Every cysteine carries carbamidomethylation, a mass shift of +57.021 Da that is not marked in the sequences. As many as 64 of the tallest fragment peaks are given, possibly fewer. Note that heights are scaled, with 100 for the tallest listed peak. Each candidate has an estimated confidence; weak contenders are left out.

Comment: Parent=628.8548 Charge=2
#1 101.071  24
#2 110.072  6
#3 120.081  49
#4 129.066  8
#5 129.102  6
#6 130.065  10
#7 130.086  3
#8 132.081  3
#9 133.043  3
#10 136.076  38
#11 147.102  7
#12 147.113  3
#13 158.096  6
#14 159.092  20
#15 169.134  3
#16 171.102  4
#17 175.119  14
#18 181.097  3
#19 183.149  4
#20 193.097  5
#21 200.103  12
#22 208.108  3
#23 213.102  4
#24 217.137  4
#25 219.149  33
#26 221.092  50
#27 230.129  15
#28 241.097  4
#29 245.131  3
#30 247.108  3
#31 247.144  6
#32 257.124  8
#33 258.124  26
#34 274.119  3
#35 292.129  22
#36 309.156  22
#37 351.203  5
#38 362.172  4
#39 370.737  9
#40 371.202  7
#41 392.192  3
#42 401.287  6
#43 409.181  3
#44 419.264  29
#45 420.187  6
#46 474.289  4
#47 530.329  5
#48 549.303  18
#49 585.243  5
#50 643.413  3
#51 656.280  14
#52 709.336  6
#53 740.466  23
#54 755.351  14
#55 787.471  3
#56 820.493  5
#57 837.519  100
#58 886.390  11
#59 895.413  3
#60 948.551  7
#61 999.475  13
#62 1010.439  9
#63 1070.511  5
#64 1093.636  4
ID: YGAQPPIELLR - 99%
Elemental formula: C58H93N15O16; Bond coverage: 9 of 10; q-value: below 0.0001; Observed mass: 1255.695 Da; Residues whose order the peaks leave open: none
Fragment ions: immonium Q = 101.07 | internal GA = 129.07 | immonium Y = 136.08 | y1 = 175.12 | a2 = 193.10 | internal AQ = 200.10 | b2 = 221.09 | internal GAQ = 257.12 | b3-H2O = 274.12 | b3 = 292.13 | y6(2+) = 370.74 | a4 = 392.19 | y3 = 401.29 | y7(2+) = 419.26 | b4 = 420.19 | y8-H2O(2+) = 474.29 | y4 = 530.33 | y5 = 643.41 | y6 = 740.47 | y7-NH3 = 820.49 | y7 = 837.52 | y8-NH3 = 948.55 | y10 = 1093.64
Further peaks fit a co-eluting peptide: WALMVASCYR, charge 2, m/z 628.80; its peaks: b2 = 258.12 | y4 = 585.24 | y5 = 656.28 | y6 = 755.35 | y7 = 886.39 | y8 = 999.48 | y9 = 1070.51

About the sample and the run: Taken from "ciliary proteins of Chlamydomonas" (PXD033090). This one is from Chlamydomonas reinhardtii. The study asks how different transition zone proteins control the protein composition of cilia in Chlamydomonas reinhardtii. Cilia were isolated from wild type and three transition zone mutants (tctn1, cep290, nphp4) and profiled by label-free proteomics. Sample details: strain: 21gr (CC-1690, mt+); genotype: wild type; material: cilia. The protein sample was treated with trypsin for digestion. Fragment spectra were generated by HCD and measured on Q Exactive HF.